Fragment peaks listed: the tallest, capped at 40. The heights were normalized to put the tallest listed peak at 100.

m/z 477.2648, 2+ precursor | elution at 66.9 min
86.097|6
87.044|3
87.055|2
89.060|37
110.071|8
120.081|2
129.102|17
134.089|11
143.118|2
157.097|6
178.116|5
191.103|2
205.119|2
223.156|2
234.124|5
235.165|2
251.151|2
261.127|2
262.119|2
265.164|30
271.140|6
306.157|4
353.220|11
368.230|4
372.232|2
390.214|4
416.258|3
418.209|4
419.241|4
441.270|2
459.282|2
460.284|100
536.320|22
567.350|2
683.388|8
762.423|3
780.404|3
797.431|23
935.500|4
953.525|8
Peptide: GVNFPAHLV - 99%
Modifications: none
Molecular formula: C45H68N12O11
Mass error: +2.1 ppm
Organism: Homo sapiens
Neutral mass: 952.515 Da
Identified fragments:
86.097,immonium L/I
87.055,immonium N
110.071,immonium H
120.081,immonium F
129.102,a2
157.097,b2
271.140,b3
306.157,internal PAH
368.230,y3
390.214,a4
418.209,b4
419.241,internal PAHL
536.320,y5
683.388,y6
780.404,y7-NH3
797.431,y7
953.525,precursor

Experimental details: organism=Homo sapiens. The sample: run type: fraction series; strain: SK-N-MC expressing HLA-A*02:01; material: cells; health: Ewing sarcoma; treatment: untreated; extract: HLA class I peptides (bb7.2 immunoprecipitation); fraction: 3. These peptides were analyzed without prior protease digestion. Instrument = Orbitrap Fusion.